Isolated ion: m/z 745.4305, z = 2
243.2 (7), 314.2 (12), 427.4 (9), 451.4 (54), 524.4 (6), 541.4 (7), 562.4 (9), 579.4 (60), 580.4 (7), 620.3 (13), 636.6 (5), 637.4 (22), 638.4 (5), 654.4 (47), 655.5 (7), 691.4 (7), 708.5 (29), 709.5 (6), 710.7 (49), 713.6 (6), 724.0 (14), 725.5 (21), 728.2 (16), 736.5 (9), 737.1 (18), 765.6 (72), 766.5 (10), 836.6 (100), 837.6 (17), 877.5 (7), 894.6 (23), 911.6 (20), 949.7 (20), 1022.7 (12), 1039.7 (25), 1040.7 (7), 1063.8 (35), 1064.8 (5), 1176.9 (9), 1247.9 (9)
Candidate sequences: {"NQALNIAWQK(+304.21)": "99%"}
Chemical formula: C61[13C]7H109N17[15N]2O18
Calculated monoisotopic mass: 1488.8374 Da
Matched intensity: 84%
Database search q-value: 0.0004
From protein: Structural maintenance of chromosomes protein 2 (SMC2, O95347)
Position in protein: 1027-1036
Observed mass: 1488.846 Da
Peak labels: 243.2 is b2 | 314.2 is b3 | 427.4 is b4 | 451.4 is y1 | 524.4 is b5-NH3 | 541.4 is b5 | 562.4 is y2-NH3 | 579.4 is y2 | 580.4 is y2 13C | 636.6 is b6-H2O | 637.4 is b6-NH3 | 638.4 is b6-NH3 13C | 654.4 is b6 | 655.5 is b6 13C | 708.5 is b7-NH3 | 709.5 is b7-NH3 13C | 725.5 is b7 | 736.5 is precursor-H2O++ | 765.6 is y3 | 766.5 is y3 13C | 836.6 is y4 | 837.6 is y4 13C | 894.6 is b8-NH3 | 911.6 is b8 | 949.7 is y5 | 1022.7 is b9-NH3 | 1039.7 is b9 | 1040.7 is b9 13C | 1063.8 is y6 | 1064.8 is y6 13C | 1176.9 is y7 | 1247.9 is y8

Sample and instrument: Species: Homo sapiens. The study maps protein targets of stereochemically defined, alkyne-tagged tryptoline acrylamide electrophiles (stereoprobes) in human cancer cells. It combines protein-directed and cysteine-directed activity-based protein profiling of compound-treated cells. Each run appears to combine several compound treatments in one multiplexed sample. Sample conditions: strain: Ramos; material: cells. The enzyme used for digestion was trypsin. The data were collected using CID fragmentation. The fragment scans are low resolution (about ±0.5 m/z).